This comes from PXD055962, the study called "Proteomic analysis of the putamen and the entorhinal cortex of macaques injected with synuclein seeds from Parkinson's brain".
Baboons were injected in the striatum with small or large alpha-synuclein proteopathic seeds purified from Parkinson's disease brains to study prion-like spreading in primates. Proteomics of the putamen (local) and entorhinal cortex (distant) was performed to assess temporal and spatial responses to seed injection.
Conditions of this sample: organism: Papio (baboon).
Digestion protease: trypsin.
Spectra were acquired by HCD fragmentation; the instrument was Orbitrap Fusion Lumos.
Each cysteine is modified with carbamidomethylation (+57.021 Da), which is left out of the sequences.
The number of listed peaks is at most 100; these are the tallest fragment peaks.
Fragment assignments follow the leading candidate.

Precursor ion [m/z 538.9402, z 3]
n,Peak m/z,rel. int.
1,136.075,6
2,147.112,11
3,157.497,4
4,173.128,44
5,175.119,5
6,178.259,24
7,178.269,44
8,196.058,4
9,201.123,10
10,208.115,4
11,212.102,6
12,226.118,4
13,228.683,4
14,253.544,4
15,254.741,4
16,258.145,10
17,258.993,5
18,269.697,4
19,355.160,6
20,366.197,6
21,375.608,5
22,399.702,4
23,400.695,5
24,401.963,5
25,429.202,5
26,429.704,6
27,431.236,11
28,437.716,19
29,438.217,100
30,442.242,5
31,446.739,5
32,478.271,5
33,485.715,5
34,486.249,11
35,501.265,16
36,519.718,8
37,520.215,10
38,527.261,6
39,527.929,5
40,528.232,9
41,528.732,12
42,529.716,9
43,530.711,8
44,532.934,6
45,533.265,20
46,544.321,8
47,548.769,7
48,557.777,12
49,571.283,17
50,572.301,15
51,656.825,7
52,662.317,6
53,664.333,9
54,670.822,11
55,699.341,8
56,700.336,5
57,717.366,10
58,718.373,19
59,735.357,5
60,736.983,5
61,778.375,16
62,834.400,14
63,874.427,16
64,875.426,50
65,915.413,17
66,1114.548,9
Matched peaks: 147.112 [y1 +K]; 501.265 [y4 +PEQ]; 572.301 [y5 +A]; 442.242 [b4]; 571.283 [b5 +E]; 699.341 [b6 +Q]; 400.695 [b7 2+ +T]; 915.413 [b8 +D]; 1114.548 [b10 +KA]; 557.777 [b10 2+]; 670.822 [b12 2+ +PE]; 258.145 [y2-NH3]; 399.702 [y7-NH3 2+]; 548.769 [b10-H2O 2+]; 662.317 [b12-NH3 2+]; 532.934 [precursor-H2O 3+]; 533.265 [precursor-NH3 3+]; 355.160 [internal PEQ]
Proposed peptides:
1. GRDLEQTDKAPEQK | firm
Formula: C66H111N21O26 | Backbone bonds with an ion: 9 of 13 | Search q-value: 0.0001 | Measured neutral mass: 1613.799 Da